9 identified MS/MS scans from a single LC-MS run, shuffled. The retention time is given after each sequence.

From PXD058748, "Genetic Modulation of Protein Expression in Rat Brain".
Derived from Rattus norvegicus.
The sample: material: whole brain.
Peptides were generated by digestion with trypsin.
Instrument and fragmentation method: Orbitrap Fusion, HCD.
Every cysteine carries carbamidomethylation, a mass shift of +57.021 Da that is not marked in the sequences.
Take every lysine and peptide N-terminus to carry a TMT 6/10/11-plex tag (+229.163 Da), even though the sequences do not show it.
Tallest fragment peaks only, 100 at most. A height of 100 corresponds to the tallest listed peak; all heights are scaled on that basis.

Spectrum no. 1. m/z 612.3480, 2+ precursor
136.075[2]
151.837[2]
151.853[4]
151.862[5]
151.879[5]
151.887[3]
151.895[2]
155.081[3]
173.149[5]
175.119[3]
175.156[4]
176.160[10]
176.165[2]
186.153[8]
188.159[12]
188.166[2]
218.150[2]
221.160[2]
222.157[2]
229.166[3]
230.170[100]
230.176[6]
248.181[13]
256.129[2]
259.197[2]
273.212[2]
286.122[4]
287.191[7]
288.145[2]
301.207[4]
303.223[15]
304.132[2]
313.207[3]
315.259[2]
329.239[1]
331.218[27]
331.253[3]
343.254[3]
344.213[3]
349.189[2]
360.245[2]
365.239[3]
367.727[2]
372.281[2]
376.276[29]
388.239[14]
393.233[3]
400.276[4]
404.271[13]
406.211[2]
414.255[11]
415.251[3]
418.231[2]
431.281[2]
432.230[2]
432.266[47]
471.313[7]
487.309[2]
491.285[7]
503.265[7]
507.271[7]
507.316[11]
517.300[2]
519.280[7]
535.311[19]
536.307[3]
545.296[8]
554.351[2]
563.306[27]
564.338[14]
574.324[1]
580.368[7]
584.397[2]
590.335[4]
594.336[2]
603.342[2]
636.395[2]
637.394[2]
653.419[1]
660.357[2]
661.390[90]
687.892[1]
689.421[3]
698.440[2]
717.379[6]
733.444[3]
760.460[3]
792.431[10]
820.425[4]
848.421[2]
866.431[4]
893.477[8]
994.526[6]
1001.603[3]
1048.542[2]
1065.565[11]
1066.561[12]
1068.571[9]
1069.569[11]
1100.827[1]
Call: TTMPGMK, 0.99
Interpreted peaks: 376.28 y1 +K, 507.32 y2 +M, 564.34 y3 +G, 661.39 y4 +P, 792.43 y5 +M, 893.48 y6 +T, 331.22 b1 +T, 432.27 b2 +T, 563.31 b3 +M, 660.36 b4 +P, 717.38 b5 +G, 848.42 b6 +M, 414.26 b2-18, 545.30 b3-18, 303.22 a1, 404.27 a2, 535.31 a3, 820.43 a6, 603.34 prec-18^2, 155.08 internal-PG, 286.12 internal-MPG, 230.17 cleaved tag
Retention time: 23.8 min

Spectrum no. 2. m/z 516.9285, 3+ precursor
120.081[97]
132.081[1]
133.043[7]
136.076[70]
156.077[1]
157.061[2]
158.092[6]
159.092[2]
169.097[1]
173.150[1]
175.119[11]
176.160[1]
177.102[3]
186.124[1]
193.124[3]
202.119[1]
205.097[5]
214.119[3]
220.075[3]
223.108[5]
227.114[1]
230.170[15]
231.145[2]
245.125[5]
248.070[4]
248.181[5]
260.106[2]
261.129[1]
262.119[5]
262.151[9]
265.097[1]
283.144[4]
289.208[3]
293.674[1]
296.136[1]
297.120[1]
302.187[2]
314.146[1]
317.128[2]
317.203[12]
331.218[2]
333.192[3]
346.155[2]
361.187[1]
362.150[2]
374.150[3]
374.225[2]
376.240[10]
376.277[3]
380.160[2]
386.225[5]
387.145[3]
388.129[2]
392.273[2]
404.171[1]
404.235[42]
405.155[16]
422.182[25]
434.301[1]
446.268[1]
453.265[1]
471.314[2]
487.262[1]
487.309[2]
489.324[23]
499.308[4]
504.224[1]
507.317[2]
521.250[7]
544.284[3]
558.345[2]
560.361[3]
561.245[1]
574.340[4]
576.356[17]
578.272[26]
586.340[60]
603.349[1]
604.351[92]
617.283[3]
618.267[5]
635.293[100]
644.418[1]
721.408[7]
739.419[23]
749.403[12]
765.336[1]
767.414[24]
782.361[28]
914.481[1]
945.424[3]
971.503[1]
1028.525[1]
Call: SSLSYFGGVCSR, 0.99
Interpreted peaks: 175.12 y1 +R, 262.15 y2 +S, 422.18 y3 +C, 521.25 y4 +V, 261.13 y4^2, 578.27 y5 +G, 635.29 y6 +G, 782.36 y7 +F, 945.42 y8 +Y, 317.20 b1 +S, 404.24 b2 +S, 604.35 b4 +LS, 767.41 b5 +Y, 914.48 b6 +F, 971.50 b7 +G, 1028.53 b8 +G, 158.09 y1-17, 245.13 y2-17, 404.17 y3-18, 405.16 y3-17, 504.22 y4-17, 561.25 y5-17, 617.28 y6-18, 618.27 y6-17, 765.34 y7-17, 386.23 b2-18, 499.31 b3-18, 586.34 b4-18, 749.40 b5-18, 289.21 a1, 376.24 a2, 489.32 a3, 576.36 a4, 739.42 a5, 177.10 internal-FG-28, 205.10 internal-FG, 214.12 internal-GGV, 220.08 internal-CS-28, 248.07 internal-CS, 260.11 internal-VC, 262.12 internal-FGG, 317.13 internal-GVC, 361.19 internal-FGGV, 374.15 internal-GGVC, 120.08 imm. F, 133.04 imm. C(cam), 136.08 imm. Y, 230.17 cleaved tag
Retention time: 33.9 min

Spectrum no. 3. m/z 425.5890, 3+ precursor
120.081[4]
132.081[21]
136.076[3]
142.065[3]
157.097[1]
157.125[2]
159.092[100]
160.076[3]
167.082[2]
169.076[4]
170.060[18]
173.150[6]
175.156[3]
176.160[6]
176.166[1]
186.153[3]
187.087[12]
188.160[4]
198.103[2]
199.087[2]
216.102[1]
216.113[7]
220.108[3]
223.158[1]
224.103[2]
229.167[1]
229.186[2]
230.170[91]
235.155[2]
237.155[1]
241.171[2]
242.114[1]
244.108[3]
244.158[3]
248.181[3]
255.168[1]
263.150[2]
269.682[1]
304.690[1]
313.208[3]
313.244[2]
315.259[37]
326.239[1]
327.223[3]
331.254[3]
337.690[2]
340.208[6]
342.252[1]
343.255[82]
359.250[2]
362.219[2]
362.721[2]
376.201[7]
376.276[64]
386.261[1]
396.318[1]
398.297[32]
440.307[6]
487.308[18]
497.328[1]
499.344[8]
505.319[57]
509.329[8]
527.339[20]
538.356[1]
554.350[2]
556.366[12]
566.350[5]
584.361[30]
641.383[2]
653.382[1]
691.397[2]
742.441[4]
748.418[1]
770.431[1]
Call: LPSGWEK, 0.99
Interpreted peaks: 376.28 y1 +K, 505.32 y2 +E, 691.40 y3 +W, 748.42 y4 +G, 343.26 b1 +L, 440.31 b2 +P, 527.34 b3 +S, 584.36 b4 +G, 359.25 y1-17, 487.31 y2-18, 244.16 y2-18^2, 337.69 y3-17^2, 509.33 b3-18, 566.35 b4-18, 315.26 a1, 499.34 a3, 556.37 a4, 216.11 internal-GW-28, 224.10 internal-PSG-18, 242.11 internal-PSG, 244.11 internal-GW, 159.09 imm. W, 230.17 cleaved tag
Retention time: 34.6 min

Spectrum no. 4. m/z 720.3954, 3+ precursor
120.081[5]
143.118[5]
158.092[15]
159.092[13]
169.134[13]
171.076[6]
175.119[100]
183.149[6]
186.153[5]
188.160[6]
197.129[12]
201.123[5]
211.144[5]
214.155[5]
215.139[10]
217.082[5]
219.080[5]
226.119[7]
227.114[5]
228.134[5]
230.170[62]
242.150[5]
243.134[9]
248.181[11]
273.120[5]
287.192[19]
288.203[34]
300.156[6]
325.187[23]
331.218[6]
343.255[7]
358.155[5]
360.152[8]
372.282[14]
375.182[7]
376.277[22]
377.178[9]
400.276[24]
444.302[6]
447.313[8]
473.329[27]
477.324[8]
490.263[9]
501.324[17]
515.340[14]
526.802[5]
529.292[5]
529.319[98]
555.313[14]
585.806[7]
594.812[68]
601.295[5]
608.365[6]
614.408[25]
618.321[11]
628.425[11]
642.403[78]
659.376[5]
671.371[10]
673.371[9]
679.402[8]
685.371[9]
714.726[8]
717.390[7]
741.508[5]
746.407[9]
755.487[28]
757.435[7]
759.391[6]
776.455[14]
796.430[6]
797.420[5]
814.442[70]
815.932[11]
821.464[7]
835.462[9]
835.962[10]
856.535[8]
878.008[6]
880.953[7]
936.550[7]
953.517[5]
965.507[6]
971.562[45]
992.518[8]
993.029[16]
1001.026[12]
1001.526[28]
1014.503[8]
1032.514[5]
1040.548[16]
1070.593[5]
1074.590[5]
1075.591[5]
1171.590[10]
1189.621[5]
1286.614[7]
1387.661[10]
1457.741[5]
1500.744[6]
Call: GLEILTDMSRPVQLSDR, 0.99
Interpreted peaks: 175.12 y1 +R, 377.18 y3 +SD, 490.26 y4 +L, 618.32 y5 +Q, 717.39 y6 +V, 814.44 y7 +P, 529.29 y9^2 +SR, 594.81 y10^2 +M, 759.39 y13^2 +LTD, 815.93 y14^2 +I, 287.19 b1 +G, 400.28 b2 +L, 529.32 b3 +E, 642.40 b4 +I, 755.49 b5 +L, 856.54 b6 +T, 971.56 b7 +D, 673.37 b10^2 +MSR, 835.46 b13^2 +PVQ, 993.03 b16^2 +LSD, 158.09 y1-17, 273.12 y2-17, 360.15 y3-17, 601.30 y5-17, 796.43 y7-18, 797.42 y7-17, 953.52 y8-17, 1040.55 y9-17, 1171.59 y10-17, 585.81 y10-18^2, 1286.61 y11-17, 1387.66 y12-17, 1500.74 y13-17, 372.28 a2, 501.32 a3, 614.41 a4, 714.73 prec-17^3, 169.13 internal-PV-28, 197.13 internal-PV, 201.12 internal-LS, 214.16 internal-QL-28, 215.14 internal-LT, 217.08 internal-TD, 219.08 internal-MS, 228.13 internal-VQ, 242.15 internal-QL, 243.13 internal-LE, 325.19 internal-PVQ, 375.18 internal-MSR, 230.17 cleaved tag, 835.96 b13^2+i
Retention time: 48.6 min

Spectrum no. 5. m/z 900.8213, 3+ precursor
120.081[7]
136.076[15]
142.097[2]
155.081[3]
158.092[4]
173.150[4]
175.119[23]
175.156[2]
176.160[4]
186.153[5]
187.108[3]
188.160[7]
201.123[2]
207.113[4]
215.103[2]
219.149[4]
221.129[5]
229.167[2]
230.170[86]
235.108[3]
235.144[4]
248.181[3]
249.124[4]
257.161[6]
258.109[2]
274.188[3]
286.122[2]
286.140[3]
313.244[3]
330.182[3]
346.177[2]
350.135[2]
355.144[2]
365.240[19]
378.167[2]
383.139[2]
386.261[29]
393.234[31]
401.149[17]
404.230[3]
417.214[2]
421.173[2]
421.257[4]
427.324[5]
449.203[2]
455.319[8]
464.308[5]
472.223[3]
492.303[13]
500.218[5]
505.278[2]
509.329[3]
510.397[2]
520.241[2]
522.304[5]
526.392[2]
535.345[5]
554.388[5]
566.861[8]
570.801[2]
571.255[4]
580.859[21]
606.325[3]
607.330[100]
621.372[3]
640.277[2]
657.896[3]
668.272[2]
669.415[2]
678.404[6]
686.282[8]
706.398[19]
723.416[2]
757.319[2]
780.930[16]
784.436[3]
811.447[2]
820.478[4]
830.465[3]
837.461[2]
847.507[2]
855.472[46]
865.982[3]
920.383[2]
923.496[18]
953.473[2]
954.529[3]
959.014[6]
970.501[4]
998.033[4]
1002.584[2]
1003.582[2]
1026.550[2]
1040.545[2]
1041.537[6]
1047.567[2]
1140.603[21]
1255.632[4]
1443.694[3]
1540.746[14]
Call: YVDVPKPGMDVADAYVTFVR, 0.99
Interpreted peaks: 175.12 y1 +R, 274.19 y2 +V, 421.26 y3 +F, 522.30 y4 +T, 621.37 y5 +V, 784.44 y6 +Y, 855.47 y7 +A, 970.50 y8 +D, 1041.54 y9 +A, 1140.60 y10 +V, 570.80 y10^2, 1255.63 y11 +D, 1443.69 y13 +GM, 1540.75 y14 +P, 998.03 y16^2 +PK, 1047.57 y17^2 +V, 393.23 b1 +Y, 492.30 b2 +V, 607.33 b3 +D, 706.40 b4 +V, 580.86 b6^2 +PK, 657.90 b8^2 +PG, 723.42 b9^2 +M, 780.93 b10^2 +D, 830.47 b11^2 +V, 865.98 b12^2 +A, 923.50 b13^2 +D, 959.01 b14^2 +A, 1040.55 b15^2 +Y, 158.09 y1-17, 257.16 y2-17, 404.23 y3-17, 505.28 y4-17, 837.46 y7-18, 953.47 y8-17, 365.24 a1, 464.31 a2, 678.40 a4, 155.08 internal-PG, 187.11 internal-VD-28, 201.12 internal-VT, 207.11 internal-AY-28, 215.10 internal-VD, 221.13 internal-TF-28, 235.11 internal-AY, 249.12 internal-TF, 258.11 internal-ADA, 286.12 internal-PGM, 286.14 internal-DVA, 350.14 internal-DAY, 401.15 internal-PGMD, 421.17 internal-ADAY, 427.32 internal-PK-28, 449.20 internal-DAYV, 455.32 internal-PK, 500.22 internal-PGMDV, 554.39 internal-VPK, 571.26 internal-PGMDVA, 669.42 internal-DVPK, 120.08 imm. F, 136.08 imm. Y, 230.17 cleaved tag
Retention time: 53.6 min

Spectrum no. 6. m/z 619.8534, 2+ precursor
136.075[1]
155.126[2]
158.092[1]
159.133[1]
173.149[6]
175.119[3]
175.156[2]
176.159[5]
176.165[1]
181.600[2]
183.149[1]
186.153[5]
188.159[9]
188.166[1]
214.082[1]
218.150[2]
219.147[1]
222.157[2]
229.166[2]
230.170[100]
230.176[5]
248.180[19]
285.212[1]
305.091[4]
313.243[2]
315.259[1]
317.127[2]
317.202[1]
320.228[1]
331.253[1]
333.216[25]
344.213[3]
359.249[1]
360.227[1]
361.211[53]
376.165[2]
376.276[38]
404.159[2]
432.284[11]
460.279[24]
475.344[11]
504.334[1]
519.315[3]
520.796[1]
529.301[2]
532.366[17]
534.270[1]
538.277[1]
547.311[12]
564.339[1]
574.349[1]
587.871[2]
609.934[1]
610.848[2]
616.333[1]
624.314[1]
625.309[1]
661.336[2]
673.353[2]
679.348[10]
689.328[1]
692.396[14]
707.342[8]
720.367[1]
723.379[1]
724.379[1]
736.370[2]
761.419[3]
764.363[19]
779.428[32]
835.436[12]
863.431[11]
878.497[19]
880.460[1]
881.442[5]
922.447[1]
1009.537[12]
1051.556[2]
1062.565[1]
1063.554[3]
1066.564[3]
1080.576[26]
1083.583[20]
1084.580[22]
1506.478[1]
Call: MVSCGVK, 0.99
Interpreted peaks: 376.28 y1 +K, 475.34 y2 +V, 532.37 y3 +G, 692.40 y4 +C, 779.43 y5 +S, 878.50 y6 +V, 361.21 b1 +M, 460.28 b2 +V, 547.31 b3 +S, 707.34 b4 +C, 764.36 b5 +G, 863.43 b6 +V, 359.25 y1-17, 761.42 y5-18, 529.30 b3-18, 689.33 b4-18, 333.22 a1, 432.28 a2, 519.32 a3, 679.35 a4, 736.37 a5, 835.44 a6, 610.85 prec-18^2, 305.09 internal-SCG, 317.13 internal-CGV, 404.16 internal-VSCG, 230.17 cleaved tag
Retention time: 21.4 min

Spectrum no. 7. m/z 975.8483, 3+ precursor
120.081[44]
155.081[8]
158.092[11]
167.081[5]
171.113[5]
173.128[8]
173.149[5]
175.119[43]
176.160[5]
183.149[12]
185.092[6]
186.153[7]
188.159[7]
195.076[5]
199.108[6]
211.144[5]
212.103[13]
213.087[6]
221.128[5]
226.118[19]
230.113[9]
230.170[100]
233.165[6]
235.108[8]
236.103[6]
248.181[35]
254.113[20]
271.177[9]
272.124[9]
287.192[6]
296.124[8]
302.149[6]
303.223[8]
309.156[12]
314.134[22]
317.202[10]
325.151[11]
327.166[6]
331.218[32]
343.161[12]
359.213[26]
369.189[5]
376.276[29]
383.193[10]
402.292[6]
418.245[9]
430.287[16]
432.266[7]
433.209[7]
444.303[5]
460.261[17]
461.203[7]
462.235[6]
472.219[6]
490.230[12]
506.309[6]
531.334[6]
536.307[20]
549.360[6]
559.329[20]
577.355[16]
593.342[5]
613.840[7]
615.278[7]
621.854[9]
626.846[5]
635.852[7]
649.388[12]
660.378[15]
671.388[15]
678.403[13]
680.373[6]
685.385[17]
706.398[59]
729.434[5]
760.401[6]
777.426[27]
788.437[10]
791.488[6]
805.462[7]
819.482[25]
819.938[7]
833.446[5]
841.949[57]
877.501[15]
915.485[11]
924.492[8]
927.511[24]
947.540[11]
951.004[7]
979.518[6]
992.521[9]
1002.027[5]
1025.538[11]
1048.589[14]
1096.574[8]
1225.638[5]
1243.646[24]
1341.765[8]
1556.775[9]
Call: ETVTQRPGATVPTDFATFPSSAFLR, 0.99
Interpreted peaks: 175.12 y1 +R, 506.31 y4 +AFL, 593.34 y5 +S, 680.37 y6 +S, 777.43 y7 +P, 924.49 y8 +F, 1025.54 y9 +T, 1096.57 y10 +A, 1243.65 y11 +F, 1556.78 y14 +PTD, 359.21 b1 +E, 460.26 b2 +T, 559.33 b3 +V, 660.38 b4 +T, 788.44 b5 +Q, 635.85 b10^2, 685.39 b11^2 +V, 841.95 b14^2 +PTD, 915.49 b15^2 +F, 951.00 b16^2 +A, 158.09 y1-17, 271.18 y2-17, 418.25 y3-17, 760.40 y7-17, 1225.64 y11-18, 927.51 b6-17, 626.85 b10-18^2, 992.52 b17-18^2, 331.22 a1, 432.27 a2, 531.33 a3, 212.10 internal-GAT-18, 226.12 internal-PGA, 230.11 internal-GAT, 254.11 internal-PSS-18, 272.12 internal-PSS, 296.12 internal-PTD-18, 314.13 internal-PTD, 327.17 internal-PGAT, 343.16 internal-PSSA, 433.21 internal-TFPS, 461.20 internal-PTDF, 490.23 internal-PSSAF, 120.08 imm. F, 230.17 cleaved tag
Retention time: 48.9 min

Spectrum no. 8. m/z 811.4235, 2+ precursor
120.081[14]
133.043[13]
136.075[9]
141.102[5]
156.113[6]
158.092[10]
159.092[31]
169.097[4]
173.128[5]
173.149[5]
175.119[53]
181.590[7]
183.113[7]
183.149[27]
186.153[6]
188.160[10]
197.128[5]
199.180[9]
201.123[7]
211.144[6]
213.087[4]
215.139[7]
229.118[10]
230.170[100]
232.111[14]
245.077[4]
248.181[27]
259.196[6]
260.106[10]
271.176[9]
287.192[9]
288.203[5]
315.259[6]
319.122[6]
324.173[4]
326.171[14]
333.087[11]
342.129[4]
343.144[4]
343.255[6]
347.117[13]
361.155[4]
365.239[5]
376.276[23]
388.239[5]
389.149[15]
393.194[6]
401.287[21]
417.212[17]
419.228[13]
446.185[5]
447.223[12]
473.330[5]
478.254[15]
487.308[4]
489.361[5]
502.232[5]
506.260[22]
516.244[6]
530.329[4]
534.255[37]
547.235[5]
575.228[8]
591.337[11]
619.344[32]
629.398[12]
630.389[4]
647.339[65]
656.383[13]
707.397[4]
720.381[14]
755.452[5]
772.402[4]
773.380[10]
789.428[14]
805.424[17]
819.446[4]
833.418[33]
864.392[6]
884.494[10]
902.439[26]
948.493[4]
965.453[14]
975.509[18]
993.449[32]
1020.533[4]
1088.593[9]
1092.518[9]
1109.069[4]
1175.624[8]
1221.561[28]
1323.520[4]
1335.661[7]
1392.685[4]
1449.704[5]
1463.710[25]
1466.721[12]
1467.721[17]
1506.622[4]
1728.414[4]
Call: GCSIWCVELIR, 0.99
Interpreted peaks: 175.12 y1 +R, 288.20 y2 +I, 401.29 y3 +L, 530.33 y4 +E, 629.40 y5 +V, 789.43 y6 +C, 975.51 y7 +W, 1088.59 y8 +I, 1175.62 y9 +S, 1335.66 y10 +C, 287.19 b1 +G, 447.22 b2 +C, 534.26 b3 +S, 647.34 b4 +I, 833.42 b5 +W, 993.45 b6 +C, 1092.52 b7 +V, 1221.56 b8 +E, 158.09 y1-17, 271.18 y2-17, 772.40 y6-17, 516.24 b3-18, 259.20 a1, 419.23 a2, 506.26 a3, 619.34 a4, 805.42 a5, 965.45 a6, 343.14 internal-CSI-18, 361.16 internal-CSI, 389.15 internal-CVE, 446.19 internal-WCV, 502.23 internal-CVEL, 547.24 internal-CSIW, 575.23 internal-WCVE, 133.04 imm. C(cam), 159.09 imm. W, 230.17 cleaved tag
Retention time: 49.2 min

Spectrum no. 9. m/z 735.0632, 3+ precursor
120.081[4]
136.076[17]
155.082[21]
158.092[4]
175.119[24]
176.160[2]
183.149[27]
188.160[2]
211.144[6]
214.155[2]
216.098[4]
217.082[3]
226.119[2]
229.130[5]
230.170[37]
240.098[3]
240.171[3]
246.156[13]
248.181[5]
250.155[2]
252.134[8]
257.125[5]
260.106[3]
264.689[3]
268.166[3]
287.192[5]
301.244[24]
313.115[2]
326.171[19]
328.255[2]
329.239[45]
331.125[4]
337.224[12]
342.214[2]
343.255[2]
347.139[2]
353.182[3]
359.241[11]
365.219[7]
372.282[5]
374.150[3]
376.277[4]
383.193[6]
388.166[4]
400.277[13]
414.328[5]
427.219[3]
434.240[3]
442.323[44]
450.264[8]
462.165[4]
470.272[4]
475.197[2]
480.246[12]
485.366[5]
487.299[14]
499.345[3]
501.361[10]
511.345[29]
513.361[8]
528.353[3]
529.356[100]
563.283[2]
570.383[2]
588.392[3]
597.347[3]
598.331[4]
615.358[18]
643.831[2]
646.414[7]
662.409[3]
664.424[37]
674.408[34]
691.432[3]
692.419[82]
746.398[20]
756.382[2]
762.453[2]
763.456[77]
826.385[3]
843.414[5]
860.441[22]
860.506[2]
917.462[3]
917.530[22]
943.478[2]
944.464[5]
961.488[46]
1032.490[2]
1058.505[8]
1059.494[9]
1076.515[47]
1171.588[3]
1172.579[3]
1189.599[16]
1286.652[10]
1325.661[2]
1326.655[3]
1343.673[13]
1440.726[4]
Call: VLSYAPGPLDTNMQQLAR, 0.99
Interpreted peaks: 175.12 y1 +R, 246.16 y2 +A, 359.24 y3 +L, 487.30 y4 +Q, 615.36 y5 +Q, 746.40 y6 +M, 860.44 y7 +N, 961.49 y8 +T, 1076.52 y9 +D, 1189.60 y10 +L, 1286.65 y11 +P, 643.83 y11^2, 1343.67 y12 +G, 1440.73 y13 +P, 756.38 y14^2 +A, 329.24 b1 +V, 442.32 b2 +L, 529.36 b3 +S, 692.42 b4 +Y, 763.46 b5 +A, 860.51 b6 +P, 917.53 b7 +G, 158.09 y1-17, 229.13 y2-17, 342.21 y3-17, 470.27 y4-17, 598.33 y5-17, 843.41 y7-17, 943.48 y8-18, 944.46 y8-17, 1058.51 y9-18, 1059.49 y9-17, 1171.59 y10-18, 1172.58 y10-17, 1325.66 y12-18, 1326.66 y12-17, 511.35 b3-18, 674.41 b4-18, 301.24 a1, 414.33 a2, 501.36 a3, 664.42 a4, 155.08 internal-PG, 183.15 internal-PL-28, 211.14 internal-PL, 216.10 internal-TN, 217.08 internal-DT, 226.12 internal-APG, 252.13 internal-PGP, 257.13 internal-QQ, 260.11 internal-MQ, 268.17 internal-GPL, 313.12 internal-DTN-18, 326.17 internal-PLD, 331.13 internal-DTN, 347.14 internal-TNM, 365.22 internal-PGPL, 374.15 internal-NMQ, 383.19 internal-GPLD, 388.17 internal-MQQ, 427.22 internal-PLDT, 462.17 internal-DTNM, 475.20 internal-TNMQ, 480.25 internal-PGPLD, 136.08 imm. Y, 230.17 cleaved tag
Retention time: 48.4 min